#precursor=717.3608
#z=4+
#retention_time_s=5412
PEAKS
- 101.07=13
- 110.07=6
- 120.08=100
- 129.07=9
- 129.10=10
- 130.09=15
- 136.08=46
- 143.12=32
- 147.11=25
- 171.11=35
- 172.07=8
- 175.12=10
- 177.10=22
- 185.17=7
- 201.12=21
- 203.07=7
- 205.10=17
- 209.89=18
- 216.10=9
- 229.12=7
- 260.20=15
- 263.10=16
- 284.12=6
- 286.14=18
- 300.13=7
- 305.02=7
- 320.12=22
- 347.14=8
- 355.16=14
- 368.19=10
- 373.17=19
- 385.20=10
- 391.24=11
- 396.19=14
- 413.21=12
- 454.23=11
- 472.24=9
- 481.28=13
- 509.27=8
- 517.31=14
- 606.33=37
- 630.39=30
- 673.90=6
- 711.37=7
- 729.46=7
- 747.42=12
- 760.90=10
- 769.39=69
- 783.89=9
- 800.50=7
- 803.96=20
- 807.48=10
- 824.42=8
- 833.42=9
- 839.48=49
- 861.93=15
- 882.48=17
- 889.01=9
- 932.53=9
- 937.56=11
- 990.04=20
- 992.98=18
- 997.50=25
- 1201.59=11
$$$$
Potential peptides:
  GAGNLLGAQQHGFIDSVGFDLYSQMLK (99%)
Mods: none
Formula: C128H196N34O39S
Error: +0.7 ppm
Explained intensity: 67%
Protein's organism: Bacillus subtilis
Precursor neutral mass: 2865.414 Da
Residues whose order the peaks leave open: G1-A2, G3-N4, L6-S16, S23-Q24
Interpreted peaks: a2 = 101.07, Imm-H = 110.07, Imm-F = 120.08, b2 = 129.07, y1-H2O = 129.10, y1-NH3 = 130.09, Imm-Y = 136.08, int LG-CO = 143.12, y1 = 147.11, int LG = 171.11, int GN = 172.07, int GF-CO = 177.10, int ID-CO = 201.12, int DS = 203.07, int GF = 205.10, int SQ = 216.10, int ID = 229.12, y2 = 260.20, int FD = 263.10, b4 = 300.13, int GFD = 320.12, int SQM = 347.14, y6++ = 385.20, y3 = 391.24, b5-NH3 = 396.19, b5 = 413.21, b6-NH3 = 509.27, y5 = 606.33, y6 = 769.39, b16++ = 783.89, b17-H2O++ = 824.42, b17++ = 833.42, b18++ = 861.93, y7 = 882.48, b20++ = 992.98, y8 = 997.50, y10 = 1201.59

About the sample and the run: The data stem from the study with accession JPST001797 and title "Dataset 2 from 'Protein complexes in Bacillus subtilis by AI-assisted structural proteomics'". The sample derives from Bacillus subtilis subsp. subtilis str. 168. Whole-cell crosslinking mass spectrometry maps protein-protein interactions in Bacillus subtilis. Cells were crosslinked in suspension with the cleavable crosslinker DSSO, lysed, and this dataset covers the cell debris (insoluble) proteome, digested, enriched and fractionated by strong cation exchange and peptide size exclusion chromatography. Interactions were used to validate AlphaFold-Multimer structural models. Sample conditions: strain: 168; material: cell debris (insoluble fraction); treatment: in-cell crosslinking with DSSO; fraction: SCX 3, SEC 7. The digest was prepared with trypsin. Instrument for these spectra: Q Exactive HF.